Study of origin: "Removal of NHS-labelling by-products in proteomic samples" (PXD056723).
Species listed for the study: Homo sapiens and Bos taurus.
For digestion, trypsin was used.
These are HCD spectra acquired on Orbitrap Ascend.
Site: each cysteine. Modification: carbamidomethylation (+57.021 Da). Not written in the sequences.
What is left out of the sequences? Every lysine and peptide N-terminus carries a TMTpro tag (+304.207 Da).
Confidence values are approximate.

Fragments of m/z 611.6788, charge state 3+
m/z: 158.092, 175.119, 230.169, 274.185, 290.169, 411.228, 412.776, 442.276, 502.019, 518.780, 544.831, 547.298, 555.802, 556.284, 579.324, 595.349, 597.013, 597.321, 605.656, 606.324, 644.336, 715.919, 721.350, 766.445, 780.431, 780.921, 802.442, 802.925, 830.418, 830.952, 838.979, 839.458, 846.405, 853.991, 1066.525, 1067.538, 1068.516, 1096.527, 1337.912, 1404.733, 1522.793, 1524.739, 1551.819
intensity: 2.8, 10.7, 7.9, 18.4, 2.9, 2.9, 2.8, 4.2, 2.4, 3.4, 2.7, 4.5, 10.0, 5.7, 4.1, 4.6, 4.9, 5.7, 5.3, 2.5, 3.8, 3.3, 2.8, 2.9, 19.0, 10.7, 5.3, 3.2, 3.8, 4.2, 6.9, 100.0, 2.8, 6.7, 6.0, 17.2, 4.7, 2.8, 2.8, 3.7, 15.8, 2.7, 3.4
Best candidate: SKYTTPSGEVR
Confidence: confident, 99%
Runners-up: nothing close
Modified residues: only the fixed ones
Mass error: -7.8 ppm
Explained intensity: 20%
Backbone bonds with an ion: 6 of 10
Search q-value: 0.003
Ion assignments:
- 158.09: y1-17
- 175.12: y1
- 274.19: y2
- 412.78: b2^2
- 544.83: b4^2
- 595.35: b5^2
- 644.34: y6
- 715.92: b8^2
- 780.43: b9^2